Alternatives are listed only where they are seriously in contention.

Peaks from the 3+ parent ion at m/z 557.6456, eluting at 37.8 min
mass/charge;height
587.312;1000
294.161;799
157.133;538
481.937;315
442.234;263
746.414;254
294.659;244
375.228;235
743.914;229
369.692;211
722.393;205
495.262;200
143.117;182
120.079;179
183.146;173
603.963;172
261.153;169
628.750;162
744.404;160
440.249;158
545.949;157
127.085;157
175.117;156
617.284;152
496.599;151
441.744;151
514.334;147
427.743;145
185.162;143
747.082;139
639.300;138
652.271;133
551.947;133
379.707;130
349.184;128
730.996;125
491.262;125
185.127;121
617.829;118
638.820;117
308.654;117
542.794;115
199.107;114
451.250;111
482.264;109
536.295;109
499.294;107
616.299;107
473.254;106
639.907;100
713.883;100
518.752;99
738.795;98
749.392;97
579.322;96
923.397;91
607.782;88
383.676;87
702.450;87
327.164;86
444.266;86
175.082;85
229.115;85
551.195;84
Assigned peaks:
immonium F: 120.08
a2: 157.13
y1: 175.12
b2: 185.13
y5(2+): 294.16
y3: 375.23
y6(2+): 379.71
y7-NH3(2+): 427.74
y5: 587.31
y11(2+): 638.82
y13(2+): 743.91
Leading candidate: AIPLFGNSLK(carb)PDSLR, low

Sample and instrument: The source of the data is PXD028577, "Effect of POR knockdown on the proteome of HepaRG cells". Organism(s): Homo sapiens. Proteolysis was carried out with trypsin. The instrument used was 6550 iFunnel Q-TOF LC/MS.